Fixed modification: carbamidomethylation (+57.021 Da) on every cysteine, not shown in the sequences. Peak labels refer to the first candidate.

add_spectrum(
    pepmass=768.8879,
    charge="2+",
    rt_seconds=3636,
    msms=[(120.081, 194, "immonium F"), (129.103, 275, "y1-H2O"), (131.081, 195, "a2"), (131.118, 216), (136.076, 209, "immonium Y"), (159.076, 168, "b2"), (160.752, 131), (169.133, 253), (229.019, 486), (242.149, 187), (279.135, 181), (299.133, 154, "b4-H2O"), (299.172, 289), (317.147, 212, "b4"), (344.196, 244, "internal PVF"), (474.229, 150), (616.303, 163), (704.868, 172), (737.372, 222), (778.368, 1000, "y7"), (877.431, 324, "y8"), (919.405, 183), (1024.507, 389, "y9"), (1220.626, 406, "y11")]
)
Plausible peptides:
- SAGTPVFVPEQGGYK	0.90
Modifications: none
Chemical formula: C70H105N17O22
Cleavages seen: 5 of 14
Measured neutral mass: 1535.761 Da
Order taken from the database: S1-A2, G3-T4, P5-V6, P9-K15

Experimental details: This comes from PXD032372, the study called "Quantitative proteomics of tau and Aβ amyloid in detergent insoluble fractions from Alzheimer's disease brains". The sample comes from Homo sapiens. Sample details: material: frontal cortex; clinical group: Alzheimer's disease. The proteins underwent trypsin digestion. Instrument = Orbitrap Eclipse; fragmentation = HCD.